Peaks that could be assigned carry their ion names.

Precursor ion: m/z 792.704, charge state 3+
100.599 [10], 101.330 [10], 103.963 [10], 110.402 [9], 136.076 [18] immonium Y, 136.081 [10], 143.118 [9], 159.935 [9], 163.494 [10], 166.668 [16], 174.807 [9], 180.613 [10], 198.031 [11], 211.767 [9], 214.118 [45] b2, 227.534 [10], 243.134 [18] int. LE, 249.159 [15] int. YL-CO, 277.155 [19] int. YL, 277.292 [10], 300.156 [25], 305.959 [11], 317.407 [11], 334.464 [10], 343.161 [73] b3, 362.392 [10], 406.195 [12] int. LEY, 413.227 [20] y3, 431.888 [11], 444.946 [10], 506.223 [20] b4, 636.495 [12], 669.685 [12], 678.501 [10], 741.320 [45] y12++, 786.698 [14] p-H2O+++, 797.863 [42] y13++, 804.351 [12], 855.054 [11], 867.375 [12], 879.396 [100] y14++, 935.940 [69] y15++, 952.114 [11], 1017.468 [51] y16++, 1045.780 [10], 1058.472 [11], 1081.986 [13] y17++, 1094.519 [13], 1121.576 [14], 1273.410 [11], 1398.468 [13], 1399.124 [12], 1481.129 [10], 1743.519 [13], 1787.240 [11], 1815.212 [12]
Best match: [Carbamyl]-GLEYLYLSVHDEDRDDHTR (fairly confident, 90%)
Modified residues: carbamylation on the N-terminus
Elemental formula: C101H150N30O37
Monoisotopic mass: 2375.0778 Da
Intensity explained: 56%
Backbone bonds with an ion: 7 of 18
From protein: Cytoplasmic dynein 1 light intermediate chain 2 (DYNC1LI2, O43237)
Location: 85-103
Order taken from the database: G1-L2, S8-D16, H17-R19

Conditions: Derived from Homo sapiens. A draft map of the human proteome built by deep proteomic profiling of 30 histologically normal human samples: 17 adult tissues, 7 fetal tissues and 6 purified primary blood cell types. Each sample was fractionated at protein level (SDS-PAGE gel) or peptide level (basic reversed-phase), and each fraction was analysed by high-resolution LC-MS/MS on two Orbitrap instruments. Conditions of this sample: clinical group: histologically normal; time: adult; material: esophagus; extract: basic reversed-phase peptide fractionation; method: basic reversed-phase fractionation, LTQ Orbitrap Velos; fraction: 11. Protein digestion was performed with trypsin. MS/MS fragmentation: HCD.